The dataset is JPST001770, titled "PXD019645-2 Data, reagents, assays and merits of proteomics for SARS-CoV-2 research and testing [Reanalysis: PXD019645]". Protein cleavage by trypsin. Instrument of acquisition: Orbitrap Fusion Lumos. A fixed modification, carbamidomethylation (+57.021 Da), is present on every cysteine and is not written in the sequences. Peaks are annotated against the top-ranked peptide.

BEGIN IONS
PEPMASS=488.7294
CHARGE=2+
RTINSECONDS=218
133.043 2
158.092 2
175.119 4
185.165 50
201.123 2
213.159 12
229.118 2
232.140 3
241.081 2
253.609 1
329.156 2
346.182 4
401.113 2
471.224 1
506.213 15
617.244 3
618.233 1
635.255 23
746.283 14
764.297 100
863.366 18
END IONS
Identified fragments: y1 = 175.119 | y2 = 232.140 | y3 = 346.182 | y4 = 506.213 | y4²⁺ = 253.609 | y5 = 635.255 | y6 = 764.297 | y7 = 863.366 | b2 = 213.159 | y1-NH3 = 158.092 | y3-NH3 = 329.156 | y5-H2O = 617.244 | y5-NH3 = 618.233 | y6-H2O = 746.283 | a2 = 185.165 | internal-VE-CO = 201.123 | internal-VE = 229.118 | Imm-C(cam) = 133.043
Possible identities:
#1 LVEECNGR (confidence 0.99)
Mods: only the fixed ones | Formula: C38H65N13O15S | Monoisotopic mass: 975.4444 Da | Error: -0.1 ppm | Share of listed intensity explained: 98% | Backbone bonds with an ion: 7 of 7 | Neutral mass: 975.444 Da